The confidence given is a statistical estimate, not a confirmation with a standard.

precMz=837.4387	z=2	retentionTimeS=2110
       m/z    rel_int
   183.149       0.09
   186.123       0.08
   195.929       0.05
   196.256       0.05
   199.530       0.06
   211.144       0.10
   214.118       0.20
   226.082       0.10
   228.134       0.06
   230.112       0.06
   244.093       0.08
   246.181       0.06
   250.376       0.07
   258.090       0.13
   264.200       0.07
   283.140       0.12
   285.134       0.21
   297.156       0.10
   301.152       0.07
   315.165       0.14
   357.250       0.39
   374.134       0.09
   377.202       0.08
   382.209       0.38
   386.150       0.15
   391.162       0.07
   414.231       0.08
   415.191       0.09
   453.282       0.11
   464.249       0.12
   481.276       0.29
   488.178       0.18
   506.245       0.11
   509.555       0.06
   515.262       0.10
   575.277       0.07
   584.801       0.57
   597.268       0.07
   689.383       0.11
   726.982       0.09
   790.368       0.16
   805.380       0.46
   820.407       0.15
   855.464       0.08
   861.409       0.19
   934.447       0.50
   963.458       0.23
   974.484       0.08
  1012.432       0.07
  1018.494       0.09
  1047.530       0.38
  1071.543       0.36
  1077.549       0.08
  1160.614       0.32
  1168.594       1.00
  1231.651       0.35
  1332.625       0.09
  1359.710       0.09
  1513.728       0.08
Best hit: VNTQALINSNLETEK (99%)
PTMs: none | Molecular formula: C70H120N20O27 | Protein: PH domain-containing protein (CTHT_0043960, G0S8Z2) | Position in protein: 165-179 | Species: Chaetomium thermophilum | Residues whose order the peaks leave open: V1-N2, S9-L11, T13-K15
Fragment assignments: y8 934.447 | y9 1047.530 | y11 1231.651 | y10 1160.614 | b2 214.118 | y7 820.407 | b3 315.165 | int. TQA-H2O 283.140 | y4 506.245 | b3-H2O 297.156 | y9-H2O^2+ 515.262 | y12 1359.710 | int. NTQA 415.191 | int. TQAL 414.231 | y3 377.202 | a2 186.123 | int. TQA 301.152

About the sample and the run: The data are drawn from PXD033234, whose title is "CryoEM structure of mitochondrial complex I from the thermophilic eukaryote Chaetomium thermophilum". The sample derives from Thermochaetoides thermophila. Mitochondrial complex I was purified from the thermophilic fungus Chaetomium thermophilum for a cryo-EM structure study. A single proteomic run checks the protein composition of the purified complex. Experimental condition: material: purified mitochondrial complex I. Digestion of the proteins employed trypsin. Run on Orbitrap Fusion Lumos, fragmented with HCD.